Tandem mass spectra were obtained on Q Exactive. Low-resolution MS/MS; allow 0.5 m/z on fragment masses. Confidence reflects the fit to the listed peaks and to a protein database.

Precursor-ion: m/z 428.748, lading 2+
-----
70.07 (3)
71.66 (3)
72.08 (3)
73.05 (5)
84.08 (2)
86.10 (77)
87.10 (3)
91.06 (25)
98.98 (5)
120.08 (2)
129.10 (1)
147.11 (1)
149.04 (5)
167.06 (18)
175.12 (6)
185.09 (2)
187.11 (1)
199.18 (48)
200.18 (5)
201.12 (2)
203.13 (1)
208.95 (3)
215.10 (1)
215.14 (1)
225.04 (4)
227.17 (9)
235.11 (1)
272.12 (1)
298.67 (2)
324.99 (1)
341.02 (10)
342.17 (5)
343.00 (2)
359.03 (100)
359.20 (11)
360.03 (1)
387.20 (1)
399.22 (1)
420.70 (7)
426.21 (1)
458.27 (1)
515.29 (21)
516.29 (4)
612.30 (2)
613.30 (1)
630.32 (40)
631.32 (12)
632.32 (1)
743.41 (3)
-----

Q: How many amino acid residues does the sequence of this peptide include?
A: Its length is 8 residues.

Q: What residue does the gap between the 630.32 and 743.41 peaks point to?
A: The residue matching the gap of 113.09 is leucine or isoleucine (L/I), residue mass 113.08.

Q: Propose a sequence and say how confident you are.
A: (+42.01)-AIDVLGRA
Reliability: 95%

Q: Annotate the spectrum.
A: 515.29: y5, 630.32: y6, 743.41: y7, 227.17: b2, 342.17: b3, 73.05: y1-17, 199.18: a2, 72.08: immonium V, 86.10: immonium L/I, 516.29: y5 iso1, 631.32: y6 iso1

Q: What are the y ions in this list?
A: y5, y6 and y7.

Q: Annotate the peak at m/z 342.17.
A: At m/z 342.17 the ion is b3, which denotes the first 3 residues (AID), charge 1+.

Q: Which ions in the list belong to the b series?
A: b2 and b3.